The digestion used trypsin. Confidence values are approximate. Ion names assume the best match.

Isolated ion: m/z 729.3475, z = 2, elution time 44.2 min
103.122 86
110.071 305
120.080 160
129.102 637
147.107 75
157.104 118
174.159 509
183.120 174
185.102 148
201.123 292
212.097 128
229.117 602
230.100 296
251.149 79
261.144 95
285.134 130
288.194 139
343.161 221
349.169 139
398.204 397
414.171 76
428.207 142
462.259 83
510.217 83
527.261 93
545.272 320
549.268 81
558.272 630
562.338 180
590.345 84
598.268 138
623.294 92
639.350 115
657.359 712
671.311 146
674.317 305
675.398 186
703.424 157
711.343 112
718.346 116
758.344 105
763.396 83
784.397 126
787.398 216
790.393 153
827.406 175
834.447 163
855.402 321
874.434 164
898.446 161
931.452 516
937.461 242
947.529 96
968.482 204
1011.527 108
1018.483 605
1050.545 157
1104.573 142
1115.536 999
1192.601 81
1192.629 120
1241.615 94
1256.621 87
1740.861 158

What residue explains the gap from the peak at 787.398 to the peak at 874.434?
A difference of 87.036 is observed; it matches serine (S), residue mass 87.032.

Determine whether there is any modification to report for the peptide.
Modifications to report: none.

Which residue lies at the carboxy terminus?
Glutamate (E)

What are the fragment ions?
261.144,y2 +LE
398.204,y3 +H
545.272,y4 +F
674.317,y5 +E
787.398,y6 +L
874.434,y7 +S
931.452,y8 +G
1018.483,y9 +S
1115.536,y10 +P
558.272,y10 2+
229.117,b2 +LD
343.161,b3 +N
527.261,y4-H2O
549.268,y10-H2O 2+
510.217,b5-NH3
201.123,a2
251.149,int(HL)
285.134,int(FH)
110.071,immonium H
120.080,immonium F

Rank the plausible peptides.
LDNPSGSLEFHLE
Confidence: almost certain

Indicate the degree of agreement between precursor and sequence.
Referenced to the computed m/z of 729.3490, the error is -2.0 ppm.